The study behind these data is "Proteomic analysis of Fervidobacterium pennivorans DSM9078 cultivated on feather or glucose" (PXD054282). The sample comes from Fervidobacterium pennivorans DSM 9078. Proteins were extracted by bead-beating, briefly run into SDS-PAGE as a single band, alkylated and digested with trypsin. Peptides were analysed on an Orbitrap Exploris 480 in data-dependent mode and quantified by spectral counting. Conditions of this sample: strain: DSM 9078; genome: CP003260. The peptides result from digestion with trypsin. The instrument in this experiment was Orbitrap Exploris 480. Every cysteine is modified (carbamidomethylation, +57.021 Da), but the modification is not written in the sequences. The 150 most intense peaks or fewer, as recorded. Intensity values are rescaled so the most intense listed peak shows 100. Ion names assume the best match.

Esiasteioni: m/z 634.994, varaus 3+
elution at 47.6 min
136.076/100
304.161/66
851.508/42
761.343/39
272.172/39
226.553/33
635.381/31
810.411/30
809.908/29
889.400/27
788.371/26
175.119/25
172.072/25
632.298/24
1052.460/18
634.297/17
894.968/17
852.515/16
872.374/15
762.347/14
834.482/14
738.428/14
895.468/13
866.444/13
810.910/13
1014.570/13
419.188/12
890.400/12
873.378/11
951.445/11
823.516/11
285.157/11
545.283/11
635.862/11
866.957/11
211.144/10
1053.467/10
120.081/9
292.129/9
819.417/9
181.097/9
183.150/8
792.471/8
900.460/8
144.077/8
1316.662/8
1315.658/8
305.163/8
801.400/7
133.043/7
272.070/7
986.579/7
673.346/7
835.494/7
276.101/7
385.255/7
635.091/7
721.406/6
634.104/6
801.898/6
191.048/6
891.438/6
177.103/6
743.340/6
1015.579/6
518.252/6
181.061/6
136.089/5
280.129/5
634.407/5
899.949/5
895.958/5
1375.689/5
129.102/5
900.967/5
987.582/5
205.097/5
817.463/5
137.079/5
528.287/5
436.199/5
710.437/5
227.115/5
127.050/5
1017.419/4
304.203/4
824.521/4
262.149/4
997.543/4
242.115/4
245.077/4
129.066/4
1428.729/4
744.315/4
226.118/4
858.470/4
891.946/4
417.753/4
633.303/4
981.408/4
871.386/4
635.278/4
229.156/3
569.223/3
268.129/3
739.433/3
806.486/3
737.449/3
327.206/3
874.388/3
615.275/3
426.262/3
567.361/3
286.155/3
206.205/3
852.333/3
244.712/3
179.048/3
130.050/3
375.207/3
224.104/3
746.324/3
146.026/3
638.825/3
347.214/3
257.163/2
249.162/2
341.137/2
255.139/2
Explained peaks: [(136.076, "imm Y"), (137.079, "imm Y isotope"), (144.077, "a2"), (172.072, "b2"), (175.119, "y1"), (183.150, "int(PL-28)"), (211.144, "int(PL)"), (245.077, "int(DE)"), (257.163, "a3"), (268.129, "b3-17"), (285.157, "b3"), (286.155, "y2-18"), (292.129, "int(YQ)"), (304.161, "y2"), (305.163, "y2 isotope"), (417.753, "b8-17^2+"), (419.188, "y3"), (426.262, "b8^2+"), (436.199, "y7-18^2+"), (518.252, "y4"), (528.287, "b5"), (615.275, "y5-17"), (632.298, "y5"), (633.303, "y5 isotope"), (721.406, "b7-17"), (738.428, "b7"), (739.433, "b7 isotope"), (743.340, "y6-18"), (744.315, "y6-17"), (761.343, "y6"), (762.347, "y6 isotope"), (801.400, "y13-17^2+"), (801.898, "y13-17^2+ isotope"), (809.908, "y13^2+"), (810.411, "y13^2+ isotope"), (810.910, "y13^2+ 2nd isotope"), (823.516, "a8"), (824.521, "a8 isotope"), (834.482, "b8-17"), (851.508, "b8"), (852.515, "b8 isotope"), (866.444, "y14^2+"), (871.386, "y7-18"), (872.374, "y7-17"), (873.378, "y7-17 isotope"), (874.388, "y7-17 2nd isotope"), (889.400, "y7"), (890.400, "y7 isotope"), (894.968, "y15^2+"), (895.468, "y15^2+ isotope"), (986.579, "a9"), (987.582, "a9 isotope"), (997.543, "b9-17"), (1014.570, "b9"), (1015.579, "b9 isotope"), (1052.460, "y8"), (1053.467, "y8 isotope"), (1375.689, "y11")]
Top hit: NGLSRPLLYQENVDER, very strong
Molecular formula: C81H131N25O28
Theoretical neutral mass: 1901.9595 Da
Share of listed intensity explained: 62%
Bonds covered: 13 of 15
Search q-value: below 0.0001
Species: Fervidobacterium pennivorans
Observed mass: 1901.960 Da
Residues whose order the peaks leave open: S4-R5, P6-L7